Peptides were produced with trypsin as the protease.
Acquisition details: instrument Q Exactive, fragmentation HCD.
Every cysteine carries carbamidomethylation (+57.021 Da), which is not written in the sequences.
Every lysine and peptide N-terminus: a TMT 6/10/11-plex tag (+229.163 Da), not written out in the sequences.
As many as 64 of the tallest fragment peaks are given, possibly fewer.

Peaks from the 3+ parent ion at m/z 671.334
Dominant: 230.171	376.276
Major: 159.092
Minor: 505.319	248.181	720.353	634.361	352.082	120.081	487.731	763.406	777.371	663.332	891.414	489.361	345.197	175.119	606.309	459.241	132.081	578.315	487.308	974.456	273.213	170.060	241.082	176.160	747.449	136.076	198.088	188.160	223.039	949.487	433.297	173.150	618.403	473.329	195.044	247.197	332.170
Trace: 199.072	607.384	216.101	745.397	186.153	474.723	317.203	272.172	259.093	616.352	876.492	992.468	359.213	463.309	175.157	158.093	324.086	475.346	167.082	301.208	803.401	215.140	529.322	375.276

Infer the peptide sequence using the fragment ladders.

At charge 3+, a precursor m/z of 671.334 gives a neutral mass of 2010.980 Da.

The y ladder begins at 19.018 (water plus a proton) and is read from the C-terminus:
y1 376.276: +357.258 = K(+229.16)
y2 505.319: +129.043 = E
y3 634.361: +129.042 = E
y4 763.406: +129.045 = E
y5 949.487: +186.081 = W
Subtract the last y ion from the whole peptide (MH+): 1062.50 = unidentified residues

From the N-terminus, the b series, with one proton (1.007) as its origin:
b1 345.197: +344.190 = D with the terminal +229.16
b2 459.241: +114.044 = N
b3 606.309: +147.068 = F
b4 663.332: +57.023 = G
b5 720.353: +57.021 = G
b6 777.371: +57.018 = G
b7 891.414: +114.043 = N
b8 992.468: +101.054 = T

b 992.468 plus y 949.487 differs from the neutral mass plus two protons by 71.04 = A

DNFGGGNTAWEEEK matches; calculated mass 2010.969 Da.

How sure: 99%
Annotation: y1 = 376.276, y2 = 505.319, y3 = 634.361, y4 = 763.406, y5 = 949.487, b1 = 345.197, b2 = 459.241, b3 = 606.309, b4 = 663.332, b5 = 720.353, b6 = 777.371, b7 = 891.414, b8 = 992.468, y2-H2O = 487.308, y3-H2O = 616.352, y4-H2O = 745.397, b8-H2O = 974.456, a1 = 317.203, a3 = 578.315, int(EE-H2O) = 241.082, int(EE) = 259.093, imm F = 120.081, imm W = 159.092, cleaved tag = 230.171